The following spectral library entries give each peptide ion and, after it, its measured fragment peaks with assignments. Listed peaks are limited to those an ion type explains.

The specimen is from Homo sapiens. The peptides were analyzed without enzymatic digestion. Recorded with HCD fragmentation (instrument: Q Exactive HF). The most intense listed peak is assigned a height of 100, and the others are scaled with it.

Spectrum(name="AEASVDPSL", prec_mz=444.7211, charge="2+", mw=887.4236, ions=[
    (70.066, 76, "P immonium"),
    (72.082, 18, "V immonium"),
    (84.045, 9, "E-H2O immonium"),
    (86.097, 100, "L/I immonium"),
    (88.040, 3, "D immonium"),
    (102.056, 20, "E immonium"),
    (132.102, 58, "y1+"),
    (141.066, 4, "AS-H2O internal"),
    (157.098, 9, "PS-CO internal"),
    (159.077, 17, "AS internal"),
    (167.082, 6, "PS-H2O internal"),
    (173.093, 63, "a2+"),
    (185.093, 23, "PS internal"),
    (187.108, 4, "SV internal"),
    (201.088, 64, "b2+"),
    (201.124, 12, "y2-H2O+"),
    (213.088, 8, "DP internal"),
    (215.103, 4, "VD internal"),
    (219.135, 19, "y2+"),
    (272.125, 14, "b3+"),
    (282.110, 5, "DPS-H2O internal"),
    (298.177, 12, "y3-H2O+"),
    (300.120, 7, "DPS internal"),
    (302.136, 7, "SVD internal"),
    (316.188, 34, "y3+"),
    (341.147, 11, "b4-H2O+"),
    (359.157, 7, "b4+"),
    (373.173, 15, "ASVD internal"),
    (413.204, 3, "y4-H2O+"),
    (431.215, 5, "y4+"),
    (440.216, 5, "b5-H2O+"),
    (555.243, 4, "b6-H2O+"),
    (573.253, 9, "b6+")
])
Estimated confidence: 99%

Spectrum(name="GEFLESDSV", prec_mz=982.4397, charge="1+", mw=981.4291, ions=[
    (86.097, 15, "L/I immonium"),
    (120.081, 58, "F immonium"),
    (187.072, 22, "b2+"),
    (187.108, 4, "y2-H2O+"),
    (203.067, 5, "SD internal"),
    (205.119, 10, "y2+"),
    (215.140, 4, "LE-CO internal"),
    (217.083, 3, "ES internal"),
    (233.166, 19, "FL-CO internal"),
    (243.135, 20, "LE internal"),
    (261.161, 25, "FL internal"),
    (277.119, 8, "EF internal"),
    (290.099, 5, "SDS internal"),
    (306.145, 4, "a3+"),
    (314.099, 7, "ESD-H2O internal"),
    (330.166, 4, "LES internal"),
    (332.110, 5, "ESD internal"),
    (334.141, 100, "b3+"),
    (372.192, 3, "EFL-H2O internal"),
    (389.168, 5, "y4-H2O+"),
    (390.203, 15, "EFL internal"),
    (419.142, 4, "ESDS internal"),
    (419.230, 12, "a4+"),
    (445.196, 4, "LESD internal"),
    (447.225, 17, "b4+"),
    (536.225, 3, "y5+"),
    (548.274, 10, "a5+"),
    (558.256, 4, "b5-H2O+"),
    (576.268, 8, "b5+"),
    (645.290, 3, "b6-H2O+"),
    (649.302, 3, "y6+")
])
Estimated confidence: 99%

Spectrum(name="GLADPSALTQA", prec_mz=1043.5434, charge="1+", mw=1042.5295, ions=[
    (86.097, 16, "L/I immonium"),
    (143.119, 14, "a2+"),
    (167.082, 9, "PS-H2O internal"),
    (171.114, 30, "b2+"),
    (185.093, 18, "PS internal"),
    (200.104, 10, "y2-H2O+"),
    (202.119, 12, "TQ-CO internal"),
    (218.114, 23, "y2+"),
    (230.114, 24, "TQ internal"),
    (238.119, 40, "PSA-H2O internal"),
    (242.151, 15, "b3+"),
    (256.130, 74, "PSA internal"),
    (319.163, 25, "y3+"),
    (357.178, 37, "b4+"),
    (369.215, 78, "PSAL internal"),
    (371.157, 18, "ADPS internal"),
    (414.236, 12, "y4-H2O+"),
    (426.236, 22, "a5+"),
    (454.229, 11, "b5+"),
    (470.263, 39, "PSALT internal"),
    (523.252, 12, "b6-H2O+"),
    (541.263, 28, "b6+"),
    (594.291, 25, "b7-H2O+"),
    (598.321, 26, "PSALTQ internal"),
    (612.301, 100, "b7+"),
    (669.359, 19, "y7-H2O+"),
    (687.370, 62, "y7+"),
    (707.375, 19, "b8-H2O+"),
    (725.385, 78, "b8+"),
    (808.421, 19, "b9-H2O+"),
    (826.434, 27, "b9+"),
    (954.495, 9, "b10+")
])
Estimated confidence: 99%